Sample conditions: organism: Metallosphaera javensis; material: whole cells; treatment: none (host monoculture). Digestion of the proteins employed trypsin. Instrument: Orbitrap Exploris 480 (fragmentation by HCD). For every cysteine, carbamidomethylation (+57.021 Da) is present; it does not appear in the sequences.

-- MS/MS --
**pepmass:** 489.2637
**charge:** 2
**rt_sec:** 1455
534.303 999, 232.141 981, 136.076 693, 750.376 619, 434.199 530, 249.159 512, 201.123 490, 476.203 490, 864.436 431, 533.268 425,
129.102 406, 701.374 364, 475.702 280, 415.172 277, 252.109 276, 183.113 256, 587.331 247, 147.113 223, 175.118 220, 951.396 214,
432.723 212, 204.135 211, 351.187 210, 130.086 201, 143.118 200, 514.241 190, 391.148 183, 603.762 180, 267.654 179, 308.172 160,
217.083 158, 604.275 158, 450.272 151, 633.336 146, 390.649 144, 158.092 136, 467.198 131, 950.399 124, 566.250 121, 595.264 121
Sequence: IYNHVFGK - high, 99%
Modifications: none; Error: -0.2 ppm; Intensity explained: 35%; Bond coverage: 6 of 7; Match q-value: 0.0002; Order not fixed by the main ion series: V5-F6
What each peak is:
129.10: y1-H2O
130.09: y1-NH3
136.08: immonium Y
147.11: y1
204.14: y2
249.16: a2
351.19: y6 2+
415.17: int(YNH)
432.72: y7 2+
450.27: y4
514.24: int(YNHV)
587.33: y5
701.37: y6
864.44: y7
Likely also present: AVHSSEHSDPTGIVVSDGR [z=4] - y1 175.12, y2 232.14, b3 308.17, y4 434.20, y5 533.27, b9 950.40